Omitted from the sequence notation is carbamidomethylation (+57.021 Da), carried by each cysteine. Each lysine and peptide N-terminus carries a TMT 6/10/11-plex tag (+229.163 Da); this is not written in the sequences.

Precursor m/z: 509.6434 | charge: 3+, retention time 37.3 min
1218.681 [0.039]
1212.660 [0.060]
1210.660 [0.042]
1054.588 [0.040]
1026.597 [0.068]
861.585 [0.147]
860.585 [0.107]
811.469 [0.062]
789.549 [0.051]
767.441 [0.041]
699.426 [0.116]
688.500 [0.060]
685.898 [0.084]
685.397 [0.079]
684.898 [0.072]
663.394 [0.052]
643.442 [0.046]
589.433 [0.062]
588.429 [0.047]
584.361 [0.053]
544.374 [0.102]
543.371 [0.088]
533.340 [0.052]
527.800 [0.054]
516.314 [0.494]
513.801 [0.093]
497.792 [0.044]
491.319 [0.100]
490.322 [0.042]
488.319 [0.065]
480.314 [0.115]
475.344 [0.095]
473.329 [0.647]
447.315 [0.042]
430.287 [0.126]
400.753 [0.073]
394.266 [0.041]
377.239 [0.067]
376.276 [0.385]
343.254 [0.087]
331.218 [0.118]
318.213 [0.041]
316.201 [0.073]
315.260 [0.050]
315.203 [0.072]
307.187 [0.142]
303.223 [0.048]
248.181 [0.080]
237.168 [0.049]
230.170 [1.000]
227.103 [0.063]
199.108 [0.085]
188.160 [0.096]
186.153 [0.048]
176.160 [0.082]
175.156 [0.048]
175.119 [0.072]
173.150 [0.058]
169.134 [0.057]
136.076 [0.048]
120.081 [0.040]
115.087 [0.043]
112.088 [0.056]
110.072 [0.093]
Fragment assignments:
Imm-R-NH3: 112.088
Imm-F: 120.081
tag ion: 230.170
y2²⁺: 237.168
b3-NH3²⁺: 307.187
y1: 376.276
b1: 377.239
y2: 473.329
y7²⁺: 497.792
b2-NH3: 516.314
b7²⁺: 527.800
b2: 533.340
y3-H2O: 584.361
y4: 699.426
b5-NH3: 811.469
a7: 1026.597
b7: 1054.588
ID: FRPPTPEPK (prob. 99%)
Mods: only the fixed ones
Chemical formula: C66[13C]8H117N15[15N]2O17
Calculated mass: 1525.9022 Da
Mass error: +4.0 ppm
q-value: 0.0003
Protein: Large ribosomal subunit protein mL45 (Mrpl45, Q9D0Q7)
Taxon: Mus musculus
Precursor neutral mass: 1525.908 Da
Order not shown by the fragments: P3-T5, P6-E7

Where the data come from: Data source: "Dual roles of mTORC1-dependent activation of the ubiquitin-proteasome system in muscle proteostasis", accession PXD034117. organism=Mus musculus. Experimental condition: material: skeletal muscle. The peptides come from proteins digested with trypsin. The instrument used was Q Exactive HF.